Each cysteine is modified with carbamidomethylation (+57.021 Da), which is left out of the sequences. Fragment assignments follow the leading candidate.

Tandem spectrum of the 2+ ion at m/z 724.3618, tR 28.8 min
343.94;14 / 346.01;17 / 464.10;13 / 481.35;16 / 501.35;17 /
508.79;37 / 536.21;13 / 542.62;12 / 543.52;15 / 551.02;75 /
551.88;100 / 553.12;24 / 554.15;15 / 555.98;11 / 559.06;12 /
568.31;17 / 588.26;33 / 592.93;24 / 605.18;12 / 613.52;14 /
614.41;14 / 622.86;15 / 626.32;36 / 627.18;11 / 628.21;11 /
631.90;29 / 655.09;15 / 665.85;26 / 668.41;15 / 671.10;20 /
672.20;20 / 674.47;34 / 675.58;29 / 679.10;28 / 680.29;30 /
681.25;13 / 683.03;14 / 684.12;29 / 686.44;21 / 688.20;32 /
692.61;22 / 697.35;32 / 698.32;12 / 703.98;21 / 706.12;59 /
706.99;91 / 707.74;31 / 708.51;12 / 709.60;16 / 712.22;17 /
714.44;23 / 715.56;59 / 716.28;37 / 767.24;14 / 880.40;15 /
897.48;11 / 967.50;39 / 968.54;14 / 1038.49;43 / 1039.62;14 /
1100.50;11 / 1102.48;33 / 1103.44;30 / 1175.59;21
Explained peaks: 551.02: y5 or b6-NH3, 715.56: parent-H2O 2+, 1038.49: y10, 967.50: y9, 588.26: y11 2+, 631.90: y12 2+, 1175.59: y11, 880.40: y8, 767.24: y7, 968.54: y9 iso1, 1039.62: y10 iso1, 464.10: b5-NH3
Peptide: NASHASLTDAAYVK
Estimated confidence: 0.99
Chemical formula: C62H98N18O22
Monoisotopic mass: 1446.7103 Da
Precursor mass error: -0.9 ppm
Bond coverage: 6 of 13
Precursor neutral mass: 1446.709 Da
Order not fixed by the main ion series: N1-A2, T8-K14

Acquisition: Digestion protease: trypsin. The experiment used CID for fragmentation. Fragment tolerance: 0.5 m/z.